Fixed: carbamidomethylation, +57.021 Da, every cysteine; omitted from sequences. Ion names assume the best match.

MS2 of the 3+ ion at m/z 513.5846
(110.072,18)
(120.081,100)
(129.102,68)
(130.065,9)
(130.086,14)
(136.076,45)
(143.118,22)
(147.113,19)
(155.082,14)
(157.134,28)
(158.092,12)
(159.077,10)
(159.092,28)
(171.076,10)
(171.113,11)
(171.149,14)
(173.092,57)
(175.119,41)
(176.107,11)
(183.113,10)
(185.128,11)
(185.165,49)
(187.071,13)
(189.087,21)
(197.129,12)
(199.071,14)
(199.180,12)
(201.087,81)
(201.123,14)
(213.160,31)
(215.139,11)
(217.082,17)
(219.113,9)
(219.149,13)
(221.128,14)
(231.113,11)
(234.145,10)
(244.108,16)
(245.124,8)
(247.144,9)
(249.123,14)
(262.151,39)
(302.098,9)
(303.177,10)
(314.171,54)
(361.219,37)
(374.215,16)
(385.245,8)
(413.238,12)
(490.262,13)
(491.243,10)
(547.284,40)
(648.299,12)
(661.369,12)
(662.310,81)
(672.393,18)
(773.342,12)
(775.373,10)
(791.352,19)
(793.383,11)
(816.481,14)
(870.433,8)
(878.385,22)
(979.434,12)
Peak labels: y(1) at 175.119; y(2) at 262.151; y(3) at 361.219; y(4) at 490.262; y(5) at 547.284; y(6) at 662.310; y(7) at 791.352; y(8) at 878.385; y(9) at 979.434; b(2) at 201.087; b(3) at 314.171; b(4) at 413.238; y(1)-NH3 at 158.092; y(2)-NH3 at 245.124; y(7)-H2O at 773.342; a(2) at 173.092; a(4) at 385.245; int(GE-CO) at 159.077; int(TS-H2O) at 171.076; int(LV-CO) at 185.165; int(GE) at 187.071; int(TS) at 189.087; int(SE-H2O) at 199.071; int(LV) at 213.160; int(SE) at 217.082; int(VF-CO) at 219.149; int(FT-CO) at 221.128; int(FT-H2O) at 231.113; int(VF) at 247.144; int(FT) at 249.123; int(EN[Deamidated]G) at 302.098; Imm-F at 120.081
Proposed sequence: AELVFTSEN[Deamidated]GEVSR [firm]
Modifications: deamidation on N9
Elemental formula: C65H103N17O26
Calculated mass: 1537.7260 Da
Precursor error: +3.9 ppm
Matched intensity: 63%
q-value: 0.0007
Protein: Isocitrate dehydrogenase [NADP] (Cthe_0285, A3DC45)
Position in protein: 152-165
Species: Acetivibrio thermocellus

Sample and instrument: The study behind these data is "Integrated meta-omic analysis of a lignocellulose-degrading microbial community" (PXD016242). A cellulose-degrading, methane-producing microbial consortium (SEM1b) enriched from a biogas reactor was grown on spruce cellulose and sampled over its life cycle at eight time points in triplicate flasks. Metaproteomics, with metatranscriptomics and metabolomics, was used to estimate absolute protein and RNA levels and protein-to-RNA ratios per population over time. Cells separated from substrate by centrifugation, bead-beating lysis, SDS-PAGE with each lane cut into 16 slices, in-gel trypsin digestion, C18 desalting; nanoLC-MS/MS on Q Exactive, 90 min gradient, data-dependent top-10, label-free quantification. Sample details: organism: SEM1b microbial consortium (Ruminiclostridium thermocellum, Coprothermobacter proteolyticus, Methanothermobacter thermautotrophicus and others); material: cells from culture; medium: spruce cellulose medium; time: 38 h. Cleaved with trypsin. Spectra from Q Exactive, fragmentation method HCD.